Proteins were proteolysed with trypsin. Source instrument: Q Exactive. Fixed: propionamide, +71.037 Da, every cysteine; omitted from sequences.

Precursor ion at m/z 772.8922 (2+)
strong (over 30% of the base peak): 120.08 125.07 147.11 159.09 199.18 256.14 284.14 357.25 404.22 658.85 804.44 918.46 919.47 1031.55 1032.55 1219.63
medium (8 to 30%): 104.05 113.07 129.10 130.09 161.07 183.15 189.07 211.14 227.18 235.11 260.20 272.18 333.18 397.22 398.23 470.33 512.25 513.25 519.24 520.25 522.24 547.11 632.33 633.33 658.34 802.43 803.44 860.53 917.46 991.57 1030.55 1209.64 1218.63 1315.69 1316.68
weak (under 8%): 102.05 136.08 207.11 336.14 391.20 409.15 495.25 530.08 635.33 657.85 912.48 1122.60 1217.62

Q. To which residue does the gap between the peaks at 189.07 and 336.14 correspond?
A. The separation is 147.07, consistent with phenylalanine (F) at residue mass 147.07.

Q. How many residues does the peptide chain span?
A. It has 13 residues.

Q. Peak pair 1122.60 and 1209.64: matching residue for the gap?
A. A gap of 87.04 fits serine (S), residue mass 87.03.

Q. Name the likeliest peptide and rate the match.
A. GMFSMMNYLLPLK
Certainty: confident, 99%

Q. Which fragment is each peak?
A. 104.05 = imm M, 120.08 = imm F, 129.10 = y1-18, 130.09 = y1-17, 136.08 = imm Y, 147.11 = y1, 161.07 = a2, 189.07 = b2, 260.20 = y2, 336.14 = b3, 357.25 = y3, 391.20 = int NYL, 409.15 = int MNY, 470.33 = y4, 522.24 = int MNYL, 860.53 = y7, 991.57 = y8, 1122.60 = y9, 1209.64 = y10

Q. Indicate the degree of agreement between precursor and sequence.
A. The mass error is +6.3 ppm, as the calculated m/z is 772.8873.

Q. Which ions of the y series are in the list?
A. y1, y2, y3, y4, y7, y8, y9 and y10.

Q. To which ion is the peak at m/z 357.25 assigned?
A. The peak at m/z 357.25 is the ion y3, which here means the last 3 residues (PLK), charge 1+.

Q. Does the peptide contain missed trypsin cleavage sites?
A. No, none.